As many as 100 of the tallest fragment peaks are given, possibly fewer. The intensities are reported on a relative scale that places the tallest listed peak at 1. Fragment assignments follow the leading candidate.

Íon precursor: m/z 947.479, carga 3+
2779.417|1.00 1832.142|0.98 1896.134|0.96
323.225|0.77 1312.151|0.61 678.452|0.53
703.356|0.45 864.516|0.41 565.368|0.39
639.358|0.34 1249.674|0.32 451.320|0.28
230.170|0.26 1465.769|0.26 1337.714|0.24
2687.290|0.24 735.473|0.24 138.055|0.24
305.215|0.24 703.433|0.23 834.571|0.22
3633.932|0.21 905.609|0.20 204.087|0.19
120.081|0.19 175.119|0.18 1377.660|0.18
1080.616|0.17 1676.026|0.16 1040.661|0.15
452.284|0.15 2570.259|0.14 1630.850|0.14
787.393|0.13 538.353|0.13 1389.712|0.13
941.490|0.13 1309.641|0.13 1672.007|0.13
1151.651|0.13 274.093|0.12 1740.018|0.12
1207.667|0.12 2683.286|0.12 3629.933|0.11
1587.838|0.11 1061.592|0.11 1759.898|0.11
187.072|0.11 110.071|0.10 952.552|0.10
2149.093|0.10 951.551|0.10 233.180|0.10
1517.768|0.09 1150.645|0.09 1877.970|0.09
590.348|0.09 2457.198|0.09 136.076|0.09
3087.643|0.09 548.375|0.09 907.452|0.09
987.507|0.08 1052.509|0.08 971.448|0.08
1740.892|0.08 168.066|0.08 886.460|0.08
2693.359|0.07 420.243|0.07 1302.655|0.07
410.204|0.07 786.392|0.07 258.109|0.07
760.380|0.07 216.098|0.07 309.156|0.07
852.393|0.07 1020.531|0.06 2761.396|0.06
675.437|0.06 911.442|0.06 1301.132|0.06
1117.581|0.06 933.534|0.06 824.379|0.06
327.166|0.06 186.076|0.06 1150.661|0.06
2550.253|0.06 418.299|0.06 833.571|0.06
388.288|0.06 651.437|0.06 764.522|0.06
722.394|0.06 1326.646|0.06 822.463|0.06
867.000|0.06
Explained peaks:
- 175.119: y1 +R
- 703.356: y6
- 452.284: b1 +(+304.21)-F
- 565.368: b2 +I
- 678.452: b3 +I
- 735.473: b4 +G
- 864.516: b5 +E
- 951.551: b6 +S
- 1150.645: b8 +QA
- 1207.667: b9 +G
- 639.358: y6-CH4SO
- 786.392: y7-CH4SO
- 933.534: b6-H2O
- 1061.592: b7-H2O
- 120.081: immonium F
- 305.215: whole tag
- 952.552: b6 13C
- 1151.651: b8 13C
Match: (+304.21)-FIIGESQAGEQPTQTVM(+15.99)PGQVM(+15.99)R
Estimated confidence: fairly high
Molecular formula: C115[13C]7H199N31[15N]2O40S2
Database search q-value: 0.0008
Organism: Rattus norvegicus
Measured neutral mass: 2839.415 Da
Residues the ladder does not order: Q7-A8, E10-M17, P18-M22

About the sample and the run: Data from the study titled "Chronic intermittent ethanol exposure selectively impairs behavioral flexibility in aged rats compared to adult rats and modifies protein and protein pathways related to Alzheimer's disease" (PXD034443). The biological source of the sample is Rattus norvegicus. Sample details: material: hippocampus; time: young adult (8 weeks old at start); tmt mix: ethanol gavage and water gavage rats; fraction: 3. Peptides were produced with trypsin as the protease. The spectra were recorded on Q Exactive HF.